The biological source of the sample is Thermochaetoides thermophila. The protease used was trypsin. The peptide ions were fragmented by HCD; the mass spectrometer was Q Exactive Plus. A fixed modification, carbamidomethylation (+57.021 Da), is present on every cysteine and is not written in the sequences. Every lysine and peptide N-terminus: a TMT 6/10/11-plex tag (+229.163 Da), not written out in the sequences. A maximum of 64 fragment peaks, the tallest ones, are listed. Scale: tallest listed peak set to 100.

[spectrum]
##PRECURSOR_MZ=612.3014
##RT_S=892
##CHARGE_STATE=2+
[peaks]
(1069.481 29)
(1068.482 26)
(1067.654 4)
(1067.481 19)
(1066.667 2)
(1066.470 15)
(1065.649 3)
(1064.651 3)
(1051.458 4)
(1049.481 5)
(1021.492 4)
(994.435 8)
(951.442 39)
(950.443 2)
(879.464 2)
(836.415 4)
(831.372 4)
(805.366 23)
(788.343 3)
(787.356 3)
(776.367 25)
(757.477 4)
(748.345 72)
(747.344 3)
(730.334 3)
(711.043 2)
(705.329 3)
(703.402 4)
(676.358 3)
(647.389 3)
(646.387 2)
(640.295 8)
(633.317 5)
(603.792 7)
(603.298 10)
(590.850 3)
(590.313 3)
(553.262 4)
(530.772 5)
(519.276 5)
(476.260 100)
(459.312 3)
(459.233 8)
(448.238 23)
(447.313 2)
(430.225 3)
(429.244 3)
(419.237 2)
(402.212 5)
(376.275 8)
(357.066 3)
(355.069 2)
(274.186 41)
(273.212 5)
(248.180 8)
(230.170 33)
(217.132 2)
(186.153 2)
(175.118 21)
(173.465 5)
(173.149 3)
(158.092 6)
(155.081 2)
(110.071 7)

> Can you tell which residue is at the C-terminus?
Arginine, written R.

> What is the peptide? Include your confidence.
* W[+31.9898]ANDGPFR, probability 0.90

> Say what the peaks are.
476.26 (y_4), 748.35 (b_4), 230.17 (intact tag), 776.37 (y_7), 448.24 (b_1), 805.37 (b_5), 175.12 (y_1), 603.30 (precursor-H2O²⁺), 459.23 (y_4-NH3), 603.79 (precursor-NH3²⁺), 158.09 (y_1-NH3), 519.28 (b_2), 633.32 (b_3), 1049.48 (b_7), 402.21 (y_3-NH3), 1021.49 (a_7), 705.33 (y_6), 730.33 (b_4-H2O), 788.34 (b_5-NH3), 787.36 (b_5-H2O), 419.24 (y_3), 155.08 (int(GP))

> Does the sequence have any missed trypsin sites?
None were missed.

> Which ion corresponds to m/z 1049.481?
It is b_7 at m/z 1049.481: the first 7 residues (WANDGPF), charge 1+.